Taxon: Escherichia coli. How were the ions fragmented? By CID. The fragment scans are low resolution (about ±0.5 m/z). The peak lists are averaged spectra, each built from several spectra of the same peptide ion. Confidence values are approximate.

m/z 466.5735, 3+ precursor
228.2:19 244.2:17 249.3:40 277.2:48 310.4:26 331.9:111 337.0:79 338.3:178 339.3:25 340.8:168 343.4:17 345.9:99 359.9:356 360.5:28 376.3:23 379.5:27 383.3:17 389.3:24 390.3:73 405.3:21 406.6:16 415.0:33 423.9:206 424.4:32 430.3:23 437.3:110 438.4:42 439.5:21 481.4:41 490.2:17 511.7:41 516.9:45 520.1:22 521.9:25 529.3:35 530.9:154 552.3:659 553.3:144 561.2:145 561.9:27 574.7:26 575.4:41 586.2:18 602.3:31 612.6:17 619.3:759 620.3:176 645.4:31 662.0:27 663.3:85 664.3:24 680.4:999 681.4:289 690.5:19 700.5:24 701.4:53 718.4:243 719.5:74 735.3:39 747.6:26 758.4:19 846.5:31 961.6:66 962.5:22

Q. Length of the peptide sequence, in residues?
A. Its length is 11 residues.

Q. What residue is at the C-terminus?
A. Arginine (R)

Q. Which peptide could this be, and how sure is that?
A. YIVNEVQDVYR
How sure: 99%
Next best: n/a

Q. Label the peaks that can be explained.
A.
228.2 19 unassigned
244.2 17 unassigned
249.3 40 a2
277.2 48 b2
310.4 26 b5^2
331.9 111 y5-18^2
337.0 79 unassigned
338.3 178 y2
339.3 25 unassigned
340.8 168 y5^2
343.4 17 unassigned
345.9 99 unassigned
359.9 356 b6^2
360.5 28 unassigned
376.3 23 b3
379.5 27 unassigned
383.3 17 unassigned
389.3 24 unassigned
390.3 73 y6^2
405.3 21 unassigned
406.6 16 unassigned
415.0 33 unassigned
423.9 206 b7^2
424.4 32 unassigned
430.3 23 unassigned
437.3 110 y3
438.4 42 y3 isotope
439.5 21 unassigned
481.4 41 b8^2
490.2 17 unassigned
511.7 41 y8^2
516.9 45 unassigned
520.1 22 unassigned
521.9 25 unassigned
529.3 35 unassigned
530.9 154 b9^2
552.3 659 y4
553.3 144 y4 isotope
561.2 145 y9^2
561.9 27 unassigned
574.7 26 unassigned
575.4 41 unassigned
586.2 18 unassigned
602.3 31 b5-17
612.6 17 unassigned
619.3 759 b5
620.3 176 b5 isotope
645.4 31 unassigned
662.0 27 unassigned
663.3 85 y5-17
664.3 24 y5-17 isotope
680.4 999 y5
681.4 289 y5 isotope
690.5 19 unassigned
700.5 24 unassigned
701.4 53 b6-17
718.4 243 b6
719.5 74 b6 isotope
735.3 39 unassigned
747.6 26 unassigned
758.4 19 unassigned
846.5 31 b7
961.6 66 b8
962.5 22 b8 isotope